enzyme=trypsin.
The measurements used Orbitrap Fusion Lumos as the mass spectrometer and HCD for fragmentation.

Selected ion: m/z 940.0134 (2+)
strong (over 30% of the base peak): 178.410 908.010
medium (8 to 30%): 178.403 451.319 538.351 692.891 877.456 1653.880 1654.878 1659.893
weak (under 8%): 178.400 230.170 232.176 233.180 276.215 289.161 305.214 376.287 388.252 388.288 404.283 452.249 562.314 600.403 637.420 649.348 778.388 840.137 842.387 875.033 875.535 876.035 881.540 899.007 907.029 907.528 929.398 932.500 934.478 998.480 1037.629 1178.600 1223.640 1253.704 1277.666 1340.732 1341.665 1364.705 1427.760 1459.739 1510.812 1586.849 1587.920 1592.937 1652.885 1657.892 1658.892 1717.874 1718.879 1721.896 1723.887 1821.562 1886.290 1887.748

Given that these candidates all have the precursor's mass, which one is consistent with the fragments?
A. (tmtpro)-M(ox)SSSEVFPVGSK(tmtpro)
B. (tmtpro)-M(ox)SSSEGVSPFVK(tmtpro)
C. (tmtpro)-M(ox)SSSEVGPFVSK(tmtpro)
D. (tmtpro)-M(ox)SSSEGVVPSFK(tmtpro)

The answer is C, (tmtpro)-M(ox)SSSEVGPFVSK(tmtpro). The number of matched b and y ions is 9 for A, 9 for B, 12 for C and 9 for D.

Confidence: 99%
Ions assigned:
908.010: prec-CH4SO 2+
538.351: y2
451.319: y1
877.456: b6-CH4SO
934.478: b7-CH4SO
842.387: b5
881.540: y5
778.388: b5-CH4SO
1037.629: y7
452.249: b1
998.480: b7
305.214: tag ion
637.420: y3
1277.666: b10-CH4SO
1427.760: y11
1340.732: y10
1253.704: y9
1178.600: b9-CH4SO
1341.665: b10
562.314: b3-CH4SO
1364.705: b11-CH4SO
649.348: b4-CH4SO